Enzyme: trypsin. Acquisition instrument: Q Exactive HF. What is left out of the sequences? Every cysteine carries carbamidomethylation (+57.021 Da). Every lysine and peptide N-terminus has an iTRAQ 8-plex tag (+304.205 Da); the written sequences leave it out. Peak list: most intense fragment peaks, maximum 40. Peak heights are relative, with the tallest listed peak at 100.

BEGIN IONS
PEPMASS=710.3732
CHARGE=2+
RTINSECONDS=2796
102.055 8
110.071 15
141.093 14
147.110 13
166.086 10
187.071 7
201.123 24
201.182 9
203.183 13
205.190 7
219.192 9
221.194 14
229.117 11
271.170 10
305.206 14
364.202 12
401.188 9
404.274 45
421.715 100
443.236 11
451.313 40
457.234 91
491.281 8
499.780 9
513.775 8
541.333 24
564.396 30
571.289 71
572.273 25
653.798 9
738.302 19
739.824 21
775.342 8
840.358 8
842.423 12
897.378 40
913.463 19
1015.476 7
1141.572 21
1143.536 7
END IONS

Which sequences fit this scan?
{"VHGEDAIDIF": 0.99}

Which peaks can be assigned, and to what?
421.715 b5(2+) | 457.234 b6(2+) | 571.289 b8(2+) | 404.274 b1 | 201.123 ID-CO internal | 541.333 b2 | 1141.572 b8 | 913.463 b6 | 110.071 immonium H | 842.423 b5 | 229.117 ID internal | 166.086 y1 | 513.775 b7(2+) | 102.055 immonium E | 187.071 GE internal

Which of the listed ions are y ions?
y1.

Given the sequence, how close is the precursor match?
The error is -2.1 ppm, given a calculated m/z of 710.3747.

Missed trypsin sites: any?
It has none.

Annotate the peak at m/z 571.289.
At m/z 571.289 the ion is b8(2+), which denotes the first 8 residues (VHGEDAID), charge 2+.